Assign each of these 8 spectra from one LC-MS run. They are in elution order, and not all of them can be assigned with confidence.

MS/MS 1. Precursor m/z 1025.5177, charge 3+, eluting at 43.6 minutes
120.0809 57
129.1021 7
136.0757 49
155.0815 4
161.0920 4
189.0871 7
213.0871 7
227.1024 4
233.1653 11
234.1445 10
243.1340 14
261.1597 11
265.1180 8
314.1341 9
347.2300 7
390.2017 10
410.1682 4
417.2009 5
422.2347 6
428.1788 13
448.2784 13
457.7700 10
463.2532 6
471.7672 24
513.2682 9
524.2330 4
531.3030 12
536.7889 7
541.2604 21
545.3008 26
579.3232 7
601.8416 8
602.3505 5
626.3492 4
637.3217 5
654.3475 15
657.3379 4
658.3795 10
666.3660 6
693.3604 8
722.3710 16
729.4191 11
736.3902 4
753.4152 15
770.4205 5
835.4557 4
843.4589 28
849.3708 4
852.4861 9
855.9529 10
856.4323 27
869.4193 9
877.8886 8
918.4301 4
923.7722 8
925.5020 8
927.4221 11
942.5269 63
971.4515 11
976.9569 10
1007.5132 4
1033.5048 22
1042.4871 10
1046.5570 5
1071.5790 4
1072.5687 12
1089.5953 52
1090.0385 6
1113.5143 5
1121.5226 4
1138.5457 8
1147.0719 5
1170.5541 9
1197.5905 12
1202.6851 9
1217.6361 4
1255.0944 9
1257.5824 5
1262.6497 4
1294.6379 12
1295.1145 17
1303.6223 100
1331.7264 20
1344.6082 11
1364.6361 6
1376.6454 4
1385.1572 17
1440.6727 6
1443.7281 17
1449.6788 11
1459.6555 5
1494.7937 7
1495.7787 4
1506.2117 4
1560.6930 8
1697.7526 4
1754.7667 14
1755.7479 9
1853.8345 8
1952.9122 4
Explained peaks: {"y5+": 657.3379, "y6+ +L": 770.4205, "y10+": 1217.6361, "y12+ +PE": 1443.7281, "y12++": 722.3710, "y15++ +PGL": 855.9529, "b9+": 1007.5132, "b10+ +M": 1138.5457, "b12+ +PE": 1364.6361, "y1-H2O+": 129.1021, "b10-NH3+": 1121.5226, "a2+": 265.1180, "immonium F": 120.0809, "immonium Y": 136.0757}
Call: YESIVKGETMPEPGLPESFNVLMHELK - 75%

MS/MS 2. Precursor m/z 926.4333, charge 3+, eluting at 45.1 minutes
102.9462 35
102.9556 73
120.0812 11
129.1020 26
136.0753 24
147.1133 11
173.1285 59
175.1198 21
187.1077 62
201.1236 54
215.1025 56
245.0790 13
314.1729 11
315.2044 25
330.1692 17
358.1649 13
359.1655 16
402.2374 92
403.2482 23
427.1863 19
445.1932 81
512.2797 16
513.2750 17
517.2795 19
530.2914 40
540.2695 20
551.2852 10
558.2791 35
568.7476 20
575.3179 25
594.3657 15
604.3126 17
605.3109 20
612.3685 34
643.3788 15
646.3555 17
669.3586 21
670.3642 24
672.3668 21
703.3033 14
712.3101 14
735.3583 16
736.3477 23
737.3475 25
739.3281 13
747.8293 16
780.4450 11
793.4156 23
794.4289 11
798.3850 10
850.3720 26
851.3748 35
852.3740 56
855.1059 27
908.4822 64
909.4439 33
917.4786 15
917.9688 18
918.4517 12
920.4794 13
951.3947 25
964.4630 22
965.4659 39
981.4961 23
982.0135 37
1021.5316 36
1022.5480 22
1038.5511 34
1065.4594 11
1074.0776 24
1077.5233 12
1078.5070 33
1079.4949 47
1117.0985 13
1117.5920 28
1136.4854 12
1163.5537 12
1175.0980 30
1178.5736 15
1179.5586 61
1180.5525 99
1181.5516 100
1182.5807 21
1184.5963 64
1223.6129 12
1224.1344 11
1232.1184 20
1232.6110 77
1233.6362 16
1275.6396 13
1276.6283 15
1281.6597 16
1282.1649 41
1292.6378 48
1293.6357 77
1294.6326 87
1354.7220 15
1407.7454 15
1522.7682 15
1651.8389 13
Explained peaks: {"y1+ +R": 175.1198, "y5+": 575.3179, "y6+ +A": 646.3555, "y7+ +F": 793.4156, "y9+ +LD": 1021.5316, "y10+ +Y": 1184.5963, "y12+ +AV": 1354.7220, "b9+": 951.3947, "b10+ +N": 1065.4594, "b11+ +A": 1136.4854, "b11++": 568.7476, "b14++ +TGE": 712.3101, "b15++ +A": 747.8293, "y5-NH3+": 558.2791, "y14-H2O+": 1522.7682, "b14-H2O++": 703.3033, "immonium F": 120.0812, "immonium Y": 136.0753}
Call: ERCDAGYGVNATGEAVYLDFASAIER - 90%

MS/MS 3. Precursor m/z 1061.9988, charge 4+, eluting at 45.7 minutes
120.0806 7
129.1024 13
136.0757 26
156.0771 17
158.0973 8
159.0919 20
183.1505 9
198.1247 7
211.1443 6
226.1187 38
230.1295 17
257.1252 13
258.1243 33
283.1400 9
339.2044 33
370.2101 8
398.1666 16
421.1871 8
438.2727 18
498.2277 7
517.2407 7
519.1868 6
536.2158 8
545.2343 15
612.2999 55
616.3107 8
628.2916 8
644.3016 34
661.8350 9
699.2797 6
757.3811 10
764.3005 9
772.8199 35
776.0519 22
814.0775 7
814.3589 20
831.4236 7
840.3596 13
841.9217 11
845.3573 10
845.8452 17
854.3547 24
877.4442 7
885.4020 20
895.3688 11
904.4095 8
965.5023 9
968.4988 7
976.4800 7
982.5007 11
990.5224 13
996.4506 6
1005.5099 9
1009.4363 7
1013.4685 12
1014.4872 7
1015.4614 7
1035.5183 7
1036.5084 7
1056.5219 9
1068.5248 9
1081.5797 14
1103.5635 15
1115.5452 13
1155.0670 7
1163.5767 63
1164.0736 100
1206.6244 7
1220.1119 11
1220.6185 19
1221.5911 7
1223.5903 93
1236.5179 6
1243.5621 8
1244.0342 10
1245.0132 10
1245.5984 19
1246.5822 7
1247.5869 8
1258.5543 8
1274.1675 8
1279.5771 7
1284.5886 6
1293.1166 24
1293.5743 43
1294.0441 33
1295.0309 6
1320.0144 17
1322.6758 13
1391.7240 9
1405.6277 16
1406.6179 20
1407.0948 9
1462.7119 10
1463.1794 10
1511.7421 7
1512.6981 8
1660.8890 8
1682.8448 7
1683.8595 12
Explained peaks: no ion series assigned
Call: no reliable match

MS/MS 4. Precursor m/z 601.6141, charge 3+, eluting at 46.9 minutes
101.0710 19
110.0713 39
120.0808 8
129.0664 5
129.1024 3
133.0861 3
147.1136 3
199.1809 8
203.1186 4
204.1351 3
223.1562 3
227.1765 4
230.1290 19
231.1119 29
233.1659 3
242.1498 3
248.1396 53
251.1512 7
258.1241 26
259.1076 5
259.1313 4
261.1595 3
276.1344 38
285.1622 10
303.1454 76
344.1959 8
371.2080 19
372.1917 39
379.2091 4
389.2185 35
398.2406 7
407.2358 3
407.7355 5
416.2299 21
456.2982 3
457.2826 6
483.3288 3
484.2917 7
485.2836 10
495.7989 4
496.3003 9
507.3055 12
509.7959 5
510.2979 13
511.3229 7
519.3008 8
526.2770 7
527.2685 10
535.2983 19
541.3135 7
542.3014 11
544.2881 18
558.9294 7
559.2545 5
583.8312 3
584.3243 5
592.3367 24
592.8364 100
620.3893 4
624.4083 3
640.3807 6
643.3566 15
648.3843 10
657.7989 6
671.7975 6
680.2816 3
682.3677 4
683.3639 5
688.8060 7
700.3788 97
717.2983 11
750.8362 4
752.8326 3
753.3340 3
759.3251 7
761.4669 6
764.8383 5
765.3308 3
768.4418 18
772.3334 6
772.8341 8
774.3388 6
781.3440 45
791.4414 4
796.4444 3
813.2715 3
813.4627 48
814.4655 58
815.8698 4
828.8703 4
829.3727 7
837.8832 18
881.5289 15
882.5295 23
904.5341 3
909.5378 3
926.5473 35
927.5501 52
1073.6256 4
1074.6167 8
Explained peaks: no ion series assigned
Call: not identified

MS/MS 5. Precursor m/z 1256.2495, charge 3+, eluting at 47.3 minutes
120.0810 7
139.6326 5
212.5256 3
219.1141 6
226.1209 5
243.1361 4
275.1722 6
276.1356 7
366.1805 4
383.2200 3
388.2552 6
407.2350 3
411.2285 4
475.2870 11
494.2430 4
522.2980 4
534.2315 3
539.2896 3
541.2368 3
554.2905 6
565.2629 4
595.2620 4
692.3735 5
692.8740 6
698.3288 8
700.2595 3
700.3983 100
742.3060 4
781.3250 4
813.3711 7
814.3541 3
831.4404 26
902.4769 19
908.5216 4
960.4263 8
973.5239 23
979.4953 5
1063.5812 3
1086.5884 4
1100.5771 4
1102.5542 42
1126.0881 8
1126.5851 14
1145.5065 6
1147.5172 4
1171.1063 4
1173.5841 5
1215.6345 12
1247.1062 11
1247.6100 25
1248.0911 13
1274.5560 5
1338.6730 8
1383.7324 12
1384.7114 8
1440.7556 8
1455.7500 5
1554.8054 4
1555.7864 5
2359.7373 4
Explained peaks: {"y2+ +QK": 275.1722, "y3+ +L": 388.2552, "y4+ +S": 475.2870, "y6+ +PQ": 700.3983, "y7+ +M": 831.4404, "y8+ +A": 902.4769, "y9+ +A": 973.5239, "y10+ +E": 1102.5542, "y11+ +I": 1215.6345, "b2+ +AF": 219.1141, "b3+ +F": 366.1805, "b4+ +Q": 494.2430, "b6+ +GF": 698.3288, "b7+ +D": 813.3711, "b8+ +F": 960.4263, "b10+ +GQ": 1145.5065, "b11+ +E": 1274.5560, "b5-NH3+": 534.2315, "PQ internal": 226.1209, "IE internal": 243.1361, "FQ internal": 276.1356, "PQSLQ internal": 554.2905, "immonium F": 120.0810}
Call: AFFQGFDFGQETAQEEFSENGP[Oxidation]AIEAAMPQSLQK with an M+1 precursor - 99%

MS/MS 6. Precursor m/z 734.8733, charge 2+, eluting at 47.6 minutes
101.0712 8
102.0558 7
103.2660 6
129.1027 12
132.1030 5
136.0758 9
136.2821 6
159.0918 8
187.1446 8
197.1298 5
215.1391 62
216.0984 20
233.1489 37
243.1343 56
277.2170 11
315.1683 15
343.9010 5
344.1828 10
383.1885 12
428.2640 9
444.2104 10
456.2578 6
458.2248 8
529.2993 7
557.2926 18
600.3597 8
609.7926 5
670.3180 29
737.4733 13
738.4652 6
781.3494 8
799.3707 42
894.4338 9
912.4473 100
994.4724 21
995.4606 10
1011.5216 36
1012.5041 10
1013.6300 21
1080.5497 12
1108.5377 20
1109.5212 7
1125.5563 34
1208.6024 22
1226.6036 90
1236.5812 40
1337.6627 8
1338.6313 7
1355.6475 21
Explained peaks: {"y1+ +L": 132.1030, "y2+ +T": 233.1489, "y6+": 799.3707, "y7+ +L": 912.4473, "y8+ +V": 1011.5216, "y9+ +N": 1125.5563, "y10+ +T": 1226.6036, "y11+ +E": 1355.6475, "b2+ +IE": 243.1343, "b3+ +T": 344.1828, "b4+ +N": 458.2248, "b5+ +V": 557.2926, "b8+ +LE[+21.9819]C[+71.0371]": 995.4606, "b9+ +L": 1108.5377, "b10+ +Q": 1236.5812, "b11+ +T": 1337.6627, "y6-H2O+": 781.3494, "y7-H2O+": 894.4338, "y8-NH3+": 994.4724, "y10-H2O+": 1208.6024, "y11-NH3+": 1338.6313, "a2+": 215.1391, "a5+": 529.2993, "TN internal": 216.0984, "TNV internal": 315.1683, "ETNV internal": 444.2104, "immonium Q": 101.0712, "immonium E": 102.0558}
Call: IETNVLEC[Propionamide]LQTL plus a sodium ion in place of a proton (+21.982 Da), site not determined - 40%

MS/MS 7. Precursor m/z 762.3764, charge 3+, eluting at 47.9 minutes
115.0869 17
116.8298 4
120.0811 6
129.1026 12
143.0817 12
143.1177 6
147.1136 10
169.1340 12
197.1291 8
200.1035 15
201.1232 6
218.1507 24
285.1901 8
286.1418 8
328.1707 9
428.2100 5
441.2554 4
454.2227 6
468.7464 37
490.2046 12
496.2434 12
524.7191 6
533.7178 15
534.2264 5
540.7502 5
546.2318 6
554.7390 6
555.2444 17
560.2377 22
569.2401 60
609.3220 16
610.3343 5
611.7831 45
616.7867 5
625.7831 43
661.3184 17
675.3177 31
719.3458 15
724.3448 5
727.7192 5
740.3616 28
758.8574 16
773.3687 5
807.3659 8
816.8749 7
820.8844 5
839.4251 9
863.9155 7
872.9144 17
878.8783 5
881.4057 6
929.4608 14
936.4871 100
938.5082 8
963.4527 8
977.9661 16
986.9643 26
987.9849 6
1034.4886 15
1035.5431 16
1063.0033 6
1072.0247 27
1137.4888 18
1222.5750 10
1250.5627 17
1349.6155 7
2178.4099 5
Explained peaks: {"y1+ +K": 147.1136, "y2+ +A": 218.1507, "y4+ +YD": 496.2434, "y5+ +L": 609.3220, "y6+ +M": 740.3616, "y7+ +V": 839.4251, "y8+ +P": 936.4871, "y8++": 468.7464, "y9+ +V": 1035.5431, "y11++ +AI": 610.3343, "y14++ +GD[Cation:Ca]S": 758.8574, "y16++ +ID": 872.9144, "y17++ +I": 929.4608, "y18++ +D": 986.9643, "y20++ +GL": 1072.0247, "b2+ +AA": 143.0817, "b3+ +G": 200.1035, "b5+ +LD": 428.2100, "b12+": 1137.4888, "b13+ +I": 1250.5627, "b14+ +V": 1349.6155, "y1-H2O+": 129.1026, "y2-NH3+": 201.1232, "y15-H2O++": 807.3659, "y16-H2O++": 863.9155, "y18-H2O++": 977.9661, "y19-H2O++": 1034.4886, "y20-H2O++": 1063.0033, "a2+": 115.0869, "VP-CO internal": 169.1340, "VP internal": 197.1291, "GLD internal": 286.1418, "PVM internal": 328.1707, "PVML internal": 441.2554, "PVMLYD internal": 719.3458}
Call: AAGLDIIDGDSAIVPVMLYDAK with a calcium ion in place of two protons (+37.947 Da) (unlocalised) - 90%

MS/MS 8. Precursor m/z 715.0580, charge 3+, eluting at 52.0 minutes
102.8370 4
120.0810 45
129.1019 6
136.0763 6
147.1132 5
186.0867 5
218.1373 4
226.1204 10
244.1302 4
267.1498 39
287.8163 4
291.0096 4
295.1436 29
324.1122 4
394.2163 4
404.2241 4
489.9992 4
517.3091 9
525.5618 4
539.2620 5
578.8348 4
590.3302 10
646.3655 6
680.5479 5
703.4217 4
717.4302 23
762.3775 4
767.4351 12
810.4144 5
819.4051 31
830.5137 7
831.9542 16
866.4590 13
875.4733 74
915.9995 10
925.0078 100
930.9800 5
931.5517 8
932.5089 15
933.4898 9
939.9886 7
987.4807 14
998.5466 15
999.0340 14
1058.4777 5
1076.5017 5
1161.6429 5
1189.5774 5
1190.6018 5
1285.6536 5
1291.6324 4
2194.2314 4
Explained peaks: {"y3+ +QTR": 404.2241, "y4+ +L": 517.3091, "y6+ +SL": 717.4302, "y7+ +L": 830.5137, "y8+ +T": 931.5517, "y10++ +PQ": 578.8348, "y13++ +E[Cation:Na]IL": 767.4351, "y14++ +E": 831.9542, "y15++ +S": 875.4733, "y16++ +V": 925.0078, "y17++ +F": 998.5466, "b2+ +FF": 295.1436, "b3+ +V": 394.2163, "b8+": 987.4807, "y15-H2O++": 866.4590, "y16-H2O++": 915.9995, "a2+": 267.1498, "PQ internal": 226.1204, "immonium F": 120.0810}
Call: FFVSEEILPQTLSLLQTR + a sodium ion in place of a proton (+21.982 Da) (site open) - 90%

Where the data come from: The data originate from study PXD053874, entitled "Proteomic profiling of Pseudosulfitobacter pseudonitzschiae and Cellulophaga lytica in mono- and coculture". Organisms in this study: Cellulophaga lytica and Pseudosulfitobacter pseudonitzschiae. Experimental condition: material: cells from agar colonies; medium: RMAR agar (1.2% agar). The protease here was trypsin. Precursors were fragmented using HCD; instrument: Orbitrap Exploris 480.